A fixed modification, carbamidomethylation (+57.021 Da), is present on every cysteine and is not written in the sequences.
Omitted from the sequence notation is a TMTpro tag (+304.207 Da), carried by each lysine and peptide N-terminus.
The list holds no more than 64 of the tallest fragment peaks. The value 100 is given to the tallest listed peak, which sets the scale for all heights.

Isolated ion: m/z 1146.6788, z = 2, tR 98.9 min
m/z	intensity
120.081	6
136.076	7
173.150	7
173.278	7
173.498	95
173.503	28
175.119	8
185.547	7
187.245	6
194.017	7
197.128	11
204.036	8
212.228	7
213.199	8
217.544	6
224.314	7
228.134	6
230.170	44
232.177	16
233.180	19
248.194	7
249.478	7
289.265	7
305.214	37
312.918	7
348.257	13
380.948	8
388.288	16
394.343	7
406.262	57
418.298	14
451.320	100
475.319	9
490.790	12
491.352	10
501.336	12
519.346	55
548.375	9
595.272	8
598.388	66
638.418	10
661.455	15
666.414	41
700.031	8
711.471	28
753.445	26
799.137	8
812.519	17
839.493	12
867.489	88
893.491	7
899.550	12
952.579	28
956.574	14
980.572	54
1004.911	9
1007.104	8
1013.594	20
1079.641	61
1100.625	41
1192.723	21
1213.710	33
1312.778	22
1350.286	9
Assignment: TLFSNIVLSGGSTLFK
Confidence: 99%
Close rivals: none in contention
Elemental formula: C94[13C]14H176N20[15N]4O29
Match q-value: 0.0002
What each peak is: 120.081 (F immonium), 228.134 (NI internal), 305.214 (tag ion), 406.262 (b1), 451.320 (y1), 491.352 (a2), 501.336 (b2-H2O), 519.346 (b2), 598.388 (y2), 638.418 (a3), 666.414 (b3), 711.471 (y3), 753.445 (b4), 812.519 (y4), 839.493 (a5), 867.489 (b5), 899.550 (y5), 952.579 (a6), 956.574 (y6), 980.572 (b6), 1013.594 (y7), 1079.641 (b7), 1100.625 (y8), 1192.723 (b8), 1213.710 (y9), 1312.778 (y10)

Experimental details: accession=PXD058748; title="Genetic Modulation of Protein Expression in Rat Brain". The sample was taken from Rattus norvegicus. Conditions of this sample: material: whole brain. Protease: trypsin. Data were collected with HCD fragmentation on Orbitrap Fusion.